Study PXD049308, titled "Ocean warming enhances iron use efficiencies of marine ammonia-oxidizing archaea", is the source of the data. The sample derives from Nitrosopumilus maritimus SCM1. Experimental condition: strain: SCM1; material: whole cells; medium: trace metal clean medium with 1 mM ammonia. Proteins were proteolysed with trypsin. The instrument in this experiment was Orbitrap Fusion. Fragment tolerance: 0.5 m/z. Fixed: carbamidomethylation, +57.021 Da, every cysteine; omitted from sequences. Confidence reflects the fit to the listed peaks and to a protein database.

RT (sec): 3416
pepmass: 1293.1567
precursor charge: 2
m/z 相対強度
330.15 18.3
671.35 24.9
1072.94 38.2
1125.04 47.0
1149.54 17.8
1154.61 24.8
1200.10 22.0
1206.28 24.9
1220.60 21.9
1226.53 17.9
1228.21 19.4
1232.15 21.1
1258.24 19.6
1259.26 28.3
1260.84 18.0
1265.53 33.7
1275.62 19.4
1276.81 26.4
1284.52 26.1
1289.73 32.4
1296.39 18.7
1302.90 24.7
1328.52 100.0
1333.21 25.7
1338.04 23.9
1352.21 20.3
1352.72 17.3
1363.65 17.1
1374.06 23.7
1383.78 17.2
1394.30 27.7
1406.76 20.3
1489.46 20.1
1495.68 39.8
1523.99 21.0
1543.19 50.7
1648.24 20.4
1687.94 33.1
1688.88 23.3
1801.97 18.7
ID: EAELVEINPLAIMQDDSITALDGK
How sure: probable
Next best: n/a
Formula: C111H185N27O41S | Mass error: +1.8 ppm | Matched intensity: 15% | Protein match: Succinate--CoA ligase (ADP-forming) (Nmar_1123, A9A4P1) | Protein positions: 178-201 | Taxon: Nitrosopumilus maritimus | Observed mass: 2584.299 Da | Order taken from the database: E1-E3, L4-E6, P9-K24
What each peak is:
ion	m/z
y16	1687.94
b6	671.35
y16 iso1	1688.88
y13 or b13-NH3	1406.76
b12-NH3 or y12-H2O	1275.62
y17	1801.97
b3	330.15